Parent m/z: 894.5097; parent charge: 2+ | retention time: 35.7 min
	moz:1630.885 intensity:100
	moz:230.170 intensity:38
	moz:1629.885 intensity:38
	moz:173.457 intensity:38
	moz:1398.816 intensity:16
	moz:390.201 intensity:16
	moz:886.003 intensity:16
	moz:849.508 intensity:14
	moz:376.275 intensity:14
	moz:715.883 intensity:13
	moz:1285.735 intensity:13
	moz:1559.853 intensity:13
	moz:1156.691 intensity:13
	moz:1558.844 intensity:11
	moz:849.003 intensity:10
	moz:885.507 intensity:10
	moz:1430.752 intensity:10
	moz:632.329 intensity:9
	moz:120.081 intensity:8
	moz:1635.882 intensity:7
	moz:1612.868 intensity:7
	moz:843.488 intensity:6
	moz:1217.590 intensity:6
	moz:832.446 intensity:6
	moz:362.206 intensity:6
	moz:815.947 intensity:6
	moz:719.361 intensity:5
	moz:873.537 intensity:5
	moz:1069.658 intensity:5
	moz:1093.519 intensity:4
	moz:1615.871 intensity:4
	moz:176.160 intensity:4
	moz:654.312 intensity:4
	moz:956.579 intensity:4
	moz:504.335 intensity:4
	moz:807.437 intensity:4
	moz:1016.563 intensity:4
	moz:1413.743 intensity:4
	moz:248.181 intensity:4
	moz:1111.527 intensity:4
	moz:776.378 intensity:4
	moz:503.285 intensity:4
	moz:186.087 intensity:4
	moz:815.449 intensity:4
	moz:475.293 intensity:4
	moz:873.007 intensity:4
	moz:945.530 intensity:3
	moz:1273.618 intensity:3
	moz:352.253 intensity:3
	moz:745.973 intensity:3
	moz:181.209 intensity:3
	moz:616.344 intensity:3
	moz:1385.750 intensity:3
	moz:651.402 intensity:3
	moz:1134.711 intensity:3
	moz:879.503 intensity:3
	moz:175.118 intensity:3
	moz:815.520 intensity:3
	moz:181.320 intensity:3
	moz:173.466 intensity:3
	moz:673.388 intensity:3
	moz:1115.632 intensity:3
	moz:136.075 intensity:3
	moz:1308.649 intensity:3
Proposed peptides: not identified
Observed mass: 1787.005 Da

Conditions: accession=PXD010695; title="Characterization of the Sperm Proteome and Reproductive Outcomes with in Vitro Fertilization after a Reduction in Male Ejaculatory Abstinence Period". The sample was taken from Homo sapiens. Protease for the digest: trypsin. Spectra were acquired by HCD fragmentation; the instrument was Orbitrap Fusion.